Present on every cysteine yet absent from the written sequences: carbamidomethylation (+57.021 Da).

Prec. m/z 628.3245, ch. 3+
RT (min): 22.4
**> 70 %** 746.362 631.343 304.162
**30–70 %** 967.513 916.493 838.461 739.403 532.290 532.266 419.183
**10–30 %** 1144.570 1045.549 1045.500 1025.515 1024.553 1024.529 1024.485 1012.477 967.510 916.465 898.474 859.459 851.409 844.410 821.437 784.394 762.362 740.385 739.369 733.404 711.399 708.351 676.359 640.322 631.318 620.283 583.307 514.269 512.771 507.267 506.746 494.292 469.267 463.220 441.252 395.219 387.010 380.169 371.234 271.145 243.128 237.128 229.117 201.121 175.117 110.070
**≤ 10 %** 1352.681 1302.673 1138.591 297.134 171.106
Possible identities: {"IFAHNGVVEGLDVLDER": "99%"}
Molecular formula: C83H131N23O27
Precursor error: -3.6 ppm
Share of listed intensity explained: 53%
Order taken from the database: I1-N5
Interpreted peaks:
| m/z | ion |
|---|---|
| 110.070 | immonium H |
| 175.117 | y1+ |
| 229.117 | internal VE |
| 304.162 | y2+ |
| 380.169 | internal AHNG |
| 419.183 | y3+ |
| 512.771 | b10++ |
| 514.269 | y4-H2O+ |
| 532.266 | y4+ |
| 583.307 | b5+ |
| 631.343 | y5+ |
| 640.322 | b6+ |
| 676.359 | b13++ |
| 711.399 | a7+ |
| 739.403 | b7+ |
| 746.362 | y6+ |
| 821.437 | b8-NH3+ |
| 838.461 | b8+ |
| 859.459 | y7+ |
| 898.474 | y8-H2O+ |
| 916.465 | y8+ |
| 967.510 | b9+ |
| 1024.529 | b10+ |
| 1045.500 | y9+ |
| 1144.570 | y10+ |

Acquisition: Experimental condition: organism: Mycobacterium bovis BCG; medium: Sauton medium; extract: SDS-PAGE gel band, in-gel trypsin digest. Protein cleavage by trypsin. Instrument for these spectra: TripleTOF 5600.